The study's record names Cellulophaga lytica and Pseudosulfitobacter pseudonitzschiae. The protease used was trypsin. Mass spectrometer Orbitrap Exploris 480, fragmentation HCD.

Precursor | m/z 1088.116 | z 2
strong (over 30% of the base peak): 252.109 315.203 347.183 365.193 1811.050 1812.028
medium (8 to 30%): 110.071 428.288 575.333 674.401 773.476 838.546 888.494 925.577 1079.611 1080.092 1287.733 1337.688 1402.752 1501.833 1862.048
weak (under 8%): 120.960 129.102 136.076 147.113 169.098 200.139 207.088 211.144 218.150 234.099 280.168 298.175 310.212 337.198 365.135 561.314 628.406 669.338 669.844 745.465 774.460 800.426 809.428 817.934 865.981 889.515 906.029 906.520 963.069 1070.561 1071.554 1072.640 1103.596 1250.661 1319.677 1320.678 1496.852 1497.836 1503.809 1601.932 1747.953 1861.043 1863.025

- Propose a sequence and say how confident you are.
  HNIPLVVDNTFSPLSILPAK - confident

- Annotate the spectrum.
  147.113 y1, 218.150 y2, 315.203 y3, 428.288 y4, 628.406 y6, 838.546 y8, 925.577 y9, 1072.640 y10, 1287.733 y12, 1402.752 y13, 1501.833 y14, 1811.050 y17, 906.029 y17^2, 252.109 b2, 365.193 b3, 575.333 b5, 674.401 b6, 773.476 b7, 888.494 b8, 1103.596 b10, 1250.661 b11, 1337.688 b12, 669.338 b12^2, 817.934 b15^2, 1747.953 b16, 1861.043 b17, 129.102 y1-H2O, 200.139 y2-H2O, 298.175 y3-NH3, 234.099 b2-H2O, 347.183 b3-H2O, 1319.677 b12-H2O, 1320.678 b12-NH3, 809.428 b15-NH3^2, 337.198 a3, 1079.611 p-NH3^2, 169.098 internal PA, 211.144 internal IP, 310.212 internal PLV, 110.071 immonium H, 669.844 b12^2 13C, 1862.048 b17 13C

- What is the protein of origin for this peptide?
  Cystathionine gamma-lyase (Celly_3025, F0RCW0, Cellulophaga lytica), residues 173 to 192.